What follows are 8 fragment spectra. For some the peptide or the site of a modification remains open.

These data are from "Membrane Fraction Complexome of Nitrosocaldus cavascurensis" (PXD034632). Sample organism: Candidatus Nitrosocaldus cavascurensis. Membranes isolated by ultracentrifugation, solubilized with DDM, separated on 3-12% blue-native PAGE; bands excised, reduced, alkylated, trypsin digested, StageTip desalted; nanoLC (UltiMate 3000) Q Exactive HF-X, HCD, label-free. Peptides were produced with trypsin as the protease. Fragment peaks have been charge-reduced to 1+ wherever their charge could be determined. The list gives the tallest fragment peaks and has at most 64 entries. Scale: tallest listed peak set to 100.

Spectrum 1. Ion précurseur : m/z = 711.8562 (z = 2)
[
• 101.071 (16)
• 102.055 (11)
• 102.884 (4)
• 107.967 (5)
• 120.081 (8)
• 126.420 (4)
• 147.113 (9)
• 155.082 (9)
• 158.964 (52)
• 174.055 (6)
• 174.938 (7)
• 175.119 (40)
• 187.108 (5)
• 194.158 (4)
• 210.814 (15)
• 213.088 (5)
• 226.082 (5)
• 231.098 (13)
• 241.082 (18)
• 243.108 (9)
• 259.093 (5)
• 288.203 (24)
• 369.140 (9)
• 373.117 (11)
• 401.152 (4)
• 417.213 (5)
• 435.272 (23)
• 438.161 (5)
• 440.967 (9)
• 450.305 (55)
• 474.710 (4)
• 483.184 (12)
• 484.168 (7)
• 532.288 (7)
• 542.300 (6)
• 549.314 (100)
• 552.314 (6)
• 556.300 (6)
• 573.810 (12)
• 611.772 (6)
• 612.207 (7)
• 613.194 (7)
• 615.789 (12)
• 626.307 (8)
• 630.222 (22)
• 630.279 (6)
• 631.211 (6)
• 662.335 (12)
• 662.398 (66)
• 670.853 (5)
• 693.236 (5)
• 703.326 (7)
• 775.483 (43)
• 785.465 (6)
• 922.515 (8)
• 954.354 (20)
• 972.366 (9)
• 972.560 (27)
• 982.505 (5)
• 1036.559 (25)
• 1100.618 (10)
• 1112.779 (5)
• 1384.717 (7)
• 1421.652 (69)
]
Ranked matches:
1. EEQNM[Oxidation]LINFIR (99%)
Assigned peaks:
549.314: y4+
662.398: y5+
775.483: y6+
175.119: y1+
972.560: y8-CH4SO+
1036.559: y8+
288.203: y2+
435.272: y3+
630.222: b5-H2O+
241.082: b2-H2O+
101.071: immonium Q
231.098: a2+
483.184: b4-H2O+
102.055: a1+
1100.618: y9-CH4SO+
369.140: b3-H2O+
243.108: internal QN
922.515: y7+
120.081: immonium F
532.288: y4-NH3+
484.168: b4-NH3+
259.093: b2+

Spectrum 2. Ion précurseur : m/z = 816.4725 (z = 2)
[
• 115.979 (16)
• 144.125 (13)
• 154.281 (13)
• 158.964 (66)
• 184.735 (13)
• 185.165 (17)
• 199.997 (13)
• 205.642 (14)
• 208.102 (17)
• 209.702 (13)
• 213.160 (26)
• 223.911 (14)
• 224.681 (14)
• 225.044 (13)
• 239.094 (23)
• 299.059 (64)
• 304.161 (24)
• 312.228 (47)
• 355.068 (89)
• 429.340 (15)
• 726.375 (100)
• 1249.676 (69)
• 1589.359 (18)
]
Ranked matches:
1. VIVAPLEAIPPIDER (90%)
Assigned peaks:
726.375: y6+
1249.676: y11+
312.228: b3+
213.160: b2+
304.161: y2+
185.165: a2+

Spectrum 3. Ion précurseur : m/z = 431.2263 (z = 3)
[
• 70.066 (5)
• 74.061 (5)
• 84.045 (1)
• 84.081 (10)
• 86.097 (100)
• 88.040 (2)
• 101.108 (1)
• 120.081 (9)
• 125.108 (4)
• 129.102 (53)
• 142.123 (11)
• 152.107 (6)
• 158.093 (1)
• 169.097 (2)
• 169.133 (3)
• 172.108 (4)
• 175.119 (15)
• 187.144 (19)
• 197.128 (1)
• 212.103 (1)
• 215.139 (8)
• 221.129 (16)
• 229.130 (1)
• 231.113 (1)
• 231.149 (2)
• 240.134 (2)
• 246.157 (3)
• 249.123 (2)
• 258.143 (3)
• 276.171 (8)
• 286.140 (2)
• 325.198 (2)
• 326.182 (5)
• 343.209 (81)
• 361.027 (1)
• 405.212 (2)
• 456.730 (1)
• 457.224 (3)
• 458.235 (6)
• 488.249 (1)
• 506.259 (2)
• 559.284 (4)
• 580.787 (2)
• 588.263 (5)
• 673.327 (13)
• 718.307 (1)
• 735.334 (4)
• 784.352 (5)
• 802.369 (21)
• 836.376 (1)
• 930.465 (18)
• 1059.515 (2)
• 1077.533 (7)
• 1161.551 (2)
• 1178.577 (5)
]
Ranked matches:
1. LTFKENTDPAR (99%)
Assigned peaks:
86.097: immonium L/I
343.209: y3+
802.369: y7+
187.144: a2+
930.465: y8+
221.129: internal TF-CO
175.119: y1+
673.327: y6+
84.081: immonium K-NH3
120.081: immonium F
215.139: b2+
276.171: internal FK
1077.533: y9+
458.235: y4+
326.182: y3-NH3+
74.061: immonium T
1178.577: y10+
784.352: y7-H2O+
70.066: immonium P
559.284: y5+
172.108: y3++
457.224: y8-NH3++
246.157: y2+
258.143: internal KE
249.123: internal TF
240.134: internal KE-H2O
405.212: internal FKE
1161.551: y10-NH3+
506.259: internal TFKE
325.198: y3-H2O+
580.787: y10-H2O++
88.040: immonium D
1059.515: y9-H2O+
169.097: internal PA
229.130: y2-NH3+
456.730: y8-H2O++
158.093: y1-NH3+
101.108: immonium K
231.113: internal TF-H2O
84.045: immonium E-H2O
197.128: b2-H2O+

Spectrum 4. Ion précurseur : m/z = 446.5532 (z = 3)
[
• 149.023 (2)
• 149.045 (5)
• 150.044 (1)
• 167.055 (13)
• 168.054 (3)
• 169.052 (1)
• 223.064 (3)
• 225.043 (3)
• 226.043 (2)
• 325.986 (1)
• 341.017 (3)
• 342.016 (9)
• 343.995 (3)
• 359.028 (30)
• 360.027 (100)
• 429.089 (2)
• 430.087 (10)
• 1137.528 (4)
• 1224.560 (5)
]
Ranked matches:
1. LSNAESEEFRR (60%)
2. other (40%)
Assigned peaks:
1224.560: y10+
1137.528: y9+

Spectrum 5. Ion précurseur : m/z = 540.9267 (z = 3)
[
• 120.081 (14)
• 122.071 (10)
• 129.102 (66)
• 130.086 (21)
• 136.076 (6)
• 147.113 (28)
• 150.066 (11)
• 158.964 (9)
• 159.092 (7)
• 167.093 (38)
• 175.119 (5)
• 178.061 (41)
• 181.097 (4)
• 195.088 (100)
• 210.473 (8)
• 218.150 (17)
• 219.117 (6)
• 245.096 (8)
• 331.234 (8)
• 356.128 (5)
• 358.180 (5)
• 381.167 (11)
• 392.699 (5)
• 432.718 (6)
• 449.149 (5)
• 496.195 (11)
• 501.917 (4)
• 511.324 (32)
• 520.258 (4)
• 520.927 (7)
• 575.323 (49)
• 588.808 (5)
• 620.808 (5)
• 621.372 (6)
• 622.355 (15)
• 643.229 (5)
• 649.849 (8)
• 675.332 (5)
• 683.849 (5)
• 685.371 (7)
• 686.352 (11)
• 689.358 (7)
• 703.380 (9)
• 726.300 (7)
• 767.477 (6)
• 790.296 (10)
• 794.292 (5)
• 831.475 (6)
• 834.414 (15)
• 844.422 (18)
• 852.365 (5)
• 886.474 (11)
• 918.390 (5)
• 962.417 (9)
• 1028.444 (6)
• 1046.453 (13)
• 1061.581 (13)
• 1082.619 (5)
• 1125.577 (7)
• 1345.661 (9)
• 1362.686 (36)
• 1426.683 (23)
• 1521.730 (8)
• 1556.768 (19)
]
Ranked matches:
1. GHWDM[Oxidation]FKQPM[Oxidation]LAK (99%)
Assigned peaks:
195.088: b2+
129.102: y1-H2O+
575.323: y5+
167.093: a2+
1362.686: y11-CH4SO+
511.324: y5-CH4SO+
147.113: y1+
1426.683: y11+
130.086: y1-NH3+
218.150: y2+
120.081: immonium F
1061.581: y9-CH4SO+
1046.453: b8+
686.352: y6-NH3+
381.167: b3+
496.195: b4+
790.296: b6+
703.380: y6+
331.234: y3+
245.096: internal PM[Oxidation]
159.092: immonium W
726.300: b6-CH4SO+
1125.577: y9+
767.477: y7-CH4SO+
831.475: y7+
1028.444: b8-H2O+
643.229: b5+
449.149: internal WDM[Oxidation]
588.808: y10-CH4SO++
620.808: y10++
358.180: internal PM[Oxidation]L
918.390: b7+

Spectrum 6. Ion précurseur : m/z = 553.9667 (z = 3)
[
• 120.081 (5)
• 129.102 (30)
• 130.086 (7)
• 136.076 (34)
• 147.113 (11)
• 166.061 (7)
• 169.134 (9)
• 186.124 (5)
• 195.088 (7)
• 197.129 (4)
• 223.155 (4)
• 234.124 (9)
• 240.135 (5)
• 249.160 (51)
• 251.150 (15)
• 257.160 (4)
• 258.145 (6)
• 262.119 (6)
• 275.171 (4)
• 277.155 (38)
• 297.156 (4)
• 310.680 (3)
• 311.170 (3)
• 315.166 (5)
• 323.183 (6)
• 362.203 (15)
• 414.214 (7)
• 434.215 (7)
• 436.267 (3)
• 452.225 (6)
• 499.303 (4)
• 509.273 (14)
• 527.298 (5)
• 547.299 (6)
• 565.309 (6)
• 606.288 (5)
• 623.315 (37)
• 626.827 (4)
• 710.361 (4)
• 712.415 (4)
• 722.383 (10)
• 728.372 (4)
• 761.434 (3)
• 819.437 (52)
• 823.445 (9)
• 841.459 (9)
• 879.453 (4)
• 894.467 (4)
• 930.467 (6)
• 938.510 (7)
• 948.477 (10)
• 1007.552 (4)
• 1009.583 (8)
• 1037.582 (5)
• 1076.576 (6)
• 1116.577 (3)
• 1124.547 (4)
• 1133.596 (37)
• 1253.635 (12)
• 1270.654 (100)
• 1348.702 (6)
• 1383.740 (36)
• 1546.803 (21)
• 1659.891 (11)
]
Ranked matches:
1. LYIHGKEPVNFSQK (99%)
Assigned peaks:
1270.654: y11+
819.437: y7+
249.160: a2+
277.155: b2+
1133.596: y10+
623.315: y5+
1383.740: y12+
136.076: immonium Y
129.102: y1-H2O+
1546.803: y13+
251.150: internal IH
362.203: y3+
509.273: y4+
1253.635: y11-NH3+
147.113: y1+
1659.891: precursor+
722.383: y6+
948.477: y8+
823.445: b7-H2O+
841.459: b7+
169.134: internal PV-CO
234.124: internal NF-CO
1009.583: a9+
414.214: internal YIH
130.086: y1-NH3+
195.088: internal HG
938.510: b8+
262.119: internal NF
323.183: internal HGK
258.145: y2-NH3+
930.467: y8-H2O+
452.225: internal HGKE
1076.576: y9+
120.081: immonium F
186.124: internal GK
527.298: b4+
1037.582: b9+
315.166: internal GKE
606.288: y5-NH3+
275.171: y2+
223.155: internal IH-CO
626.827: y11-H2O++
712.415: b6+
257.160: y2-H2O+
499.303: a4+
197.129: internal PV
297.156: internal GKE-H2O
311.170: internal PVN
1116.577: y10-NH3+
436.267: internal IHGK

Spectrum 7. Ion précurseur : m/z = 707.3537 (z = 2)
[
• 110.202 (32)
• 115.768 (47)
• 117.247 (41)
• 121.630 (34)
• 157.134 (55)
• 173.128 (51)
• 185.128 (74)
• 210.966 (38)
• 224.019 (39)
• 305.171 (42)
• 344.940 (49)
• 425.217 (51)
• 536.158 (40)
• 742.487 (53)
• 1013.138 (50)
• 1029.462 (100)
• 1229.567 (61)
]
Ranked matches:
1. AITVNDFDLYSR (90%)
Assigned peaks:
1029.462: y8+
185.128: b2+
1229.567: y10+
157.134: a2+
425.217: y3+

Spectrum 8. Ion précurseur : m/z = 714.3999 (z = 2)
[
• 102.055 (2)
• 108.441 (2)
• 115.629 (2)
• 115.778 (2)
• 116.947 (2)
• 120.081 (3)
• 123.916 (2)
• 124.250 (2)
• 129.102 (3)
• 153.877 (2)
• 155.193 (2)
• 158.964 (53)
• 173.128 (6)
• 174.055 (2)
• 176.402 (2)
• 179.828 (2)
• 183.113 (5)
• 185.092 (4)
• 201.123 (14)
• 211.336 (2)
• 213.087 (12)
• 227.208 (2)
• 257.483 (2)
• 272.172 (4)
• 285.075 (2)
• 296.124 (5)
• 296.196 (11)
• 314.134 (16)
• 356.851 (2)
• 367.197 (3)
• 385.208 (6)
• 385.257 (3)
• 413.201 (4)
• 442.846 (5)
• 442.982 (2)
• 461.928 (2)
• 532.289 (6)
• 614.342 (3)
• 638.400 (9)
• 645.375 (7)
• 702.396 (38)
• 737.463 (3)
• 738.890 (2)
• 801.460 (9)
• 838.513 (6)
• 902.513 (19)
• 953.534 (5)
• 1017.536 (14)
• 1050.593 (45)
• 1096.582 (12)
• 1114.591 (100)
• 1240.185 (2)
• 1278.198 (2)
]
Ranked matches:
1. ISIPDTVGIM[Oxidation]LPR (99%)
Assigned peaks:
1114.591: y10+
1050.593: y10-CH4SO+
702.396: y6+
902.513: y8+
314.134: internal PDT
1017.536: y9+
201.123: b2+
1096.582: y10-H2O+
213.087: internal PD
296.196: b3-H2O+
801.460: y7+
638.400: y6-CH4SO+
645.375: y5+
838.513: y8-CH4SO+
532.289: y4+
173.128: a2+
296.124: internal PDT-H2O
183.113: b2-H2O+
185.092: internal PD-CO
272.172: y2+
413.201: internal SIPD
737.463: y7-CH4SO+
385.257: y3+
614.342: y11++